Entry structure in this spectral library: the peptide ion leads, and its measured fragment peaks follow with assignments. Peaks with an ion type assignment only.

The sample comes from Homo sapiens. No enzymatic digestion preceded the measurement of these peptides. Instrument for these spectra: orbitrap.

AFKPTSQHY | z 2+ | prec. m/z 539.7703
```text
84.0444	8 [imm(Q-NH3)]
84.0811	35 [imm(K-NH3)]
101.0707	4 [imm(Q)]
110.0716	39 [imm(H)]
120.0810	22 [imm(F)]
136.0758	18 [imm(Y)]
182.0806	6 [y1]
191.1175	29 [a2]
219.1131	2 [b2]
319.1400	32 [y2]
414.1992	7 [int(PTSQ)]
447.1950	3 [y3]
534.2302	8 [y4]
551.2543	23 [int(PTSQH)]
635.2796	5 [y5]
714.3211	8 [y6-H2O]
732.3308	100 [y6]
760.3978	3 [b7]
860.4288	26 [y7]
```
Reliability: near certain, 99%

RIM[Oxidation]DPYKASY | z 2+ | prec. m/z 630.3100
```text
101.1080	2 [imm(K)]
112.0874	4 [imm(R-NH3)]
136.0761	51 [imm(Y)]
182.0820	38 [y1]
242.1978	7 [a2]
251.1045	3 [y2-H2O]
269.1136	23 [y2]
287.1702	3 [int(KAS)]
340.1519	2 [y3]
389.2197	6 [int(PYK)]
417.2275	2 [b3]
450.2392	3 [y4-H2O]
460.2589	18 [int(PYKA)]
468.2555	68 [b4-CH4SO]
530.7706	2 [b9-H2O²⁺]
532.2554	95 [b4]
539.7716	4 [b9²⁺]
728.3680	54 [y6]
764.3789	23 [a6]
792.3737	100 [b6]
825.3738	3 [y7-H2O]
856.4670	23 [b7-CH4SO]
920.4778	17 [b7]
927.5050	18 [b8-CH4SO]
973.4972	24 [b8-H2O]
991.5062	27 [b8]
1259.6130	52 [precursor]
```
Reliability: near certain, 99%

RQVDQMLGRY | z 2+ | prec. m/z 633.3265
```text
101.0712	2 [imm(Q)]
112.0874	2 [imm(R-NH3)]
136.0761	16 [imm(Y)]
182.0818	6 [y1]
321.1565	2 [y2-NH3]
482.2361	2 [b4-NH3]
499.2629	16 [b4]
542.7910	2 [b9²⁺]
627.3199	2 [b5]
758.3649	4 [b6]
767.3899	11 [y6]
871.4497	3 [b7]
882.4175	1 [y7]
981.4865	2 [y8]
1109.5493	4 [y9]
1265.6431	100 [precursor]
```
Reliability: near certain, 99%

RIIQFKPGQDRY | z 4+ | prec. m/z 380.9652
```text
84.0814	32 [imm(K-NH3)]
86.0972	100 [imm(L/I)]
101.0714	10 [imm(Q)]
112.0874	4 [imm(R-NH3)]
120.0811	5 [imm(F)]
136.0760	48 [imm(Y)]
182.0811	4 [y1]
242.1983	11 [a2]
270.1927	20 [b2]
355.2800	4 [a3]
383.2775	4 [b3]
453.2088	1 [y3]
638.2871	2 [y5]
718.3142	2 [y6-NH3]
735.3441	26 [y6]
```
Reliability: near certain, 99%

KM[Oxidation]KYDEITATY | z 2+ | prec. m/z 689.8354
```text
102.0557	7 [imm(E)]
136.0760	47 [imm(Y)]
182.0818	65 [y1]
212.1403	10 [b2-CH4SO]
256.1300	4 [int(TAT-H2O)]
265.1190	21 [y2-H2O]
274.1398	9 [int(TAT)]
276.1380	10 [b2]
283.1293	100 [y2]
336.1557	14 [y3-H2O]
340.2364	3 [b3-CH4SO]
404.2307	3 [b3]
408.1384	4 [int(YDE)]
437.2035	13 [y4-H2O]
504.2492	3 [b8-H2O²⁺]
540.2542	6 [b9-NH3²⁺]
590.2876	3 [b10-H2O²⁺]
618.3232	6 [b5-CH4SO]
682.3214	5 [b5]
747.3660	5 [b6-CH4SO]
811.3651	8 [b6]
860.4500	33 [b7-CH4SO]
896.4519	8 [a7]
924.4473	17 [b7]
961.5051	12 [b8-CH4SO]
1007.4944	4 [b8-H2O]
1025.4978	10 [b8]
1032.5400	20 [b9-CH4SO]
1096.5391	17 [b9]
```
Reliability: near certain, 99%